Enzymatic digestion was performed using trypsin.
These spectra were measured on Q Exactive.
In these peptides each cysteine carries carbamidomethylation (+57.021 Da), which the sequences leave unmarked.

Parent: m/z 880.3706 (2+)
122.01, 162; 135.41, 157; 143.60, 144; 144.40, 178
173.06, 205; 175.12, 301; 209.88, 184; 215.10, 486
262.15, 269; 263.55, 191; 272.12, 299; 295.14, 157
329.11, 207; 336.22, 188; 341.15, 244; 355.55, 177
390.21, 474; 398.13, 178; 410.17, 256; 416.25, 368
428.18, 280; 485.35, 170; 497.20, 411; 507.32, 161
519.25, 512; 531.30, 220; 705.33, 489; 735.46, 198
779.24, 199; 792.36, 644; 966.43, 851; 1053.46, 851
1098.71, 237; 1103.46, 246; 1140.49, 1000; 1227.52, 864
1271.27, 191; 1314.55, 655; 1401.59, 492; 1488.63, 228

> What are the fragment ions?
175.12: y1 +R
262.15: y2 +S
390.21: y3 +Q
519.25: y4 +E
705.33: y5 +W
792.36: y6 +S
966.43: y8 +SS
1053.46: y9 +S
1140.49: y10 +S
1227.52: y11 +S
1314.55: y12 +S
1401.59: y13 +S
215.10: b2 +VD
272.12: b3 +G
341.15: b4-H2O
428.18: b5-H2O
173.06: int DG

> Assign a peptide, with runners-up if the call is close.
VDGSSSSSSSSSWEQSR
Confidence in the match: 0.99

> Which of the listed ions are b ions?
b2 and b3.

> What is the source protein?
Ig-like domain-containing protein (A0A671TIB4), residues 113 to 129 (not unique: other genes encoding it, 5).